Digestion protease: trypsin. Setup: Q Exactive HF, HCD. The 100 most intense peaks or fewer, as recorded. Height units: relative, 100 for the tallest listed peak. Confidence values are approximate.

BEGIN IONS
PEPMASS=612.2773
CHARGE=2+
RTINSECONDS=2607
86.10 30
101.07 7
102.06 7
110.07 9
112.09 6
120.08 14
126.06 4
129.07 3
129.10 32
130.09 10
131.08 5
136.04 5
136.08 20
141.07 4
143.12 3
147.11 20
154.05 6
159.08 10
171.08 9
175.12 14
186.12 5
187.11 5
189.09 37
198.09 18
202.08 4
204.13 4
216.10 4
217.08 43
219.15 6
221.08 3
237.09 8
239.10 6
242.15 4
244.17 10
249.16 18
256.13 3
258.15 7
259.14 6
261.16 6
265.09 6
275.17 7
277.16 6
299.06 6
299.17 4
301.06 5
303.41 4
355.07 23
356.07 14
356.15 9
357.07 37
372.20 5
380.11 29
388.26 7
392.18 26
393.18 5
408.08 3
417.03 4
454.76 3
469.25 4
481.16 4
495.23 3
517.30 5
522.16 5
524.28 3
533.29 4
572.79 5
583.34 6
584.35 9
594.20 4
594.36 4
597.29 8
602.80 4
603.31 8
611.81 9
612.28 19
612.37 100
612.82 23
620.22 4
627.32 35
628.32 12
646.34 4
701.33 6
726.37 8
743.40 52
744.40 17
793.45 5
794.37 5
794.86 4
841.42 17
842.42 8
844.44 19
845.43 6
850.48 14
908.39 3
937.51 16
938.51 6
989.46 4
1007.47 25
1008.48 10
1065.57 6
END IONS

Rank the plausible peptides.
SEM[+31.9898]TPEELQK (prob. 90%)

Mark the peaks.
imm L/I 86.10, imm Q 101.07, imm E 102.06, y1-H2O+ 129.10, y1-NH3+ 130.09, y1+ 147.11, a2+ 189.09, b2+ 217.08, y2-NH3+ 258.15, y2+ 275.17, PEE internal 356.15, y6++ 372.20, b3+ 380.11, y3+ 388.26, b4+ 481.16, y8-H2O++ 495.23, y4+ 517.30, PEELQ internal 597.29, parent++ 612.28, y5+ 646.34, y6-NH3+ 726.37, y6+ 743.40, y6+ 13C 744.40, y7+ 844.44, y8-H2O+ 989.46, y8+ 1007.47, y8+ 13C 1008.48

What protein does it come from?
Small nuclear ribonucleoprotein Sm D2 (SNRPD2, P62316), residues 9 to 18.

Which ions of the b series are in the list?
b2, b3 and b4.

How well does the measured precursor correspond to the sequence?
The m/z calculates to 612.2766, so the error is +1.1 ppm.

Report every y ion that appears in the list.
y1, y2, y3, y4, y5, y6, y7 and y8.